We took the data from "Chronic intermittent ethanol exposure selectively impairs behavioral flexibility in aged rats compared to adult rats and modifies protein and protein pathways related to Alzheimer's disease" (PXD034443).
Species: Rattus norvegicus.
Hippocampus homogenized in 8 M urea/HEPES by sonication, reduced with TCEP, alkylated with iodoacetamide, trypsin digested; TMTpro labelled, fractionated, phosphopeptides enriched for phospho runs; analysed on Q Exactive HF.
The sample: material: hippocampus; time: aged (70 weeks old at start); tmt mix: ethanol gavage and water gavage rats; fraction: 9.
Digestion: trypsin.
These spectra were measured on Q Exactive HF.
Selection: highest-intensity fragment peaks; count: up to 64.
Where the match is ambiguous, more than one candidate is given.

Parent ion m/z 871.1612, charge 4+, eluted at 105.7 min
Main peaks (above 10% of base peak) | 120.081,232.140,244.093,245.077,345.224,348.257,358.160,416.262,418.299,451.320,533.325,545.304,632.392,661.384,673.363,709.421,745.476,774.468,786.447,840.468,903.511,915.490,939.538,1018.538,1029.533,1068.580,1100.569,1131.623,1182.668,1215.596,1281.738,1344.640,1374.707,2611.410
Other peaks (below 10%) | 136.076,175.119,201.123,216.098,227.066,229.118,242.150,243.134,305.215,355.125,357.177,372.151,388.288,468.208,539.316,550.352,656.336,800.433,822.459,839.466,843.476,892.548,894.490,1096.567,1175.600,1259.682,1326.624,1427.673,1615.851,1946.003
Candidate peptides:
1. [+304.2071]-IDQIEDLQDQLEDMM[+15.9949]EDANEIQEALGR (50%)
2. [+304.2071]-IDQIEDLQDQLEDM[+15.9949]MEDANEIQEALGR (45%)
From protein: Charged multivesicular body protein 5 (Chmp5, Q4QQV8)
Residues: 125-151
Ion assignments, taking the likeliest candidate:
175.12 y1 +R
232.14 y2 +G
345.22 y3 +L
416.26 y4 +A
545.30 y5 +E
673.36 y6 +Q
786.45 y7 +I
915.49 y8 +E
1029.53 y9 +N
1100.57 y10 +A
1215.60 y11 +D
1344.64 y12 +E
418.30 b1 +[+304.2071]-I
533.33 b2 +D
661.38 b3 +Q
774.47 b4 +I
903.51 b5 +E
1018.54 b6 +D
1131.62 b7 +L
1259.68 b8 +Q
1374.71 b9 +D
1615.85 b11 +QL
656.34 y6-NH3
1326.62 y12-H2O
1427.67 y13-CH4SO
201.12 int. DL-CO
216.10 int. DQ-CO
227.07 int. ED-H2O
229.12 int. DL
242.15 int. QI
243.13 int. IE
244.09 int. DQ
245.08 int. ED
357.18 int. DQI
358.16 int. IED
372.15 int. QDQ
305.22 tag ion